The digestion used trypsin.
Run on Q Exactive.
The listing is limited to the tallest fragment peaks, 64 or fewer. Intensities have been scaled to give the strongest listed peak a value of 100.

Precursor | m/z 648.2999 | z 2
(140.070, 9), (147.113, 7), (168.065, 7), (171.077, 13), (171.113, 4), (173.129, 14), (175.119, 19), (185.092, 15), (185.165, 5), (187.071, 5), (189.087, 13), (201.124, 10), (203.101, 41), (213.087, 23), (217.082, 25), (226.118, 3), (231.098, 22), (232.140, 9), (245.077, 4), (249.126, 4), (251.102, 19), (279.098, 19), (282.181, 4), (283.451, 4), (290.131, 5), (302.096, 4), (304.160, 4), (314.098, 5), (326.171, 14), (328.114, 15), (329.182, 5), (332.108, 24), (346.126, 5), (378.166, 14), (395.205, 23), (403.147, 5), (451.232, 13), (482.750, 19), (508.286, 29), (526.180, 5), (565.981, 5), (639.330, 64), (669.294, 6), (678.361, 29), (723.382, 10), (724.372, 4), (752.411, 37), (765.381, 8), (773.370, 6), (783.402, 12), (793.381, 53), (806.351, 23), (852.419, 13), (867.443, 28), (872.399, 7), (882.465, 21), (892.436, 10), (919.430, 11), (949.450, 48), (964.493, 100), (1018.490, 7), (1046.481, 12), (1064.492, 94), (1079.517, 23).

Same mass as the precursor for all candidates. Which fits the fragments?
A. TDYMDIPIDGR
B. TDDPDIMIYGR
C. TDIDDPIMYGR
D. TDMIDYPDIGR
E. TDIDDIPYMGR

Which one? B, TDDPDIMIYGR. Matched ions (b and y): 5 for A, 12 for B, 6 for C, 4 for D and 4 for E.

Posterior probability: 0.99
Explained peaks: {"175.119": "y1", "189.087": "a2", "217.082": "b2", "232.140": "y2", "314.098": "b3-H2O", "326.171": "int PDI", "328.114": "int DDP", "332.108": "b3", "395.205": "y3", "482.750": "y8^2+", "508.286": "y4", "526.180": "b5-H2O", "639.330": "y5", "752.411": "y6", "867.443": "y7", "964.493": "y8", "1079.517": "y9"}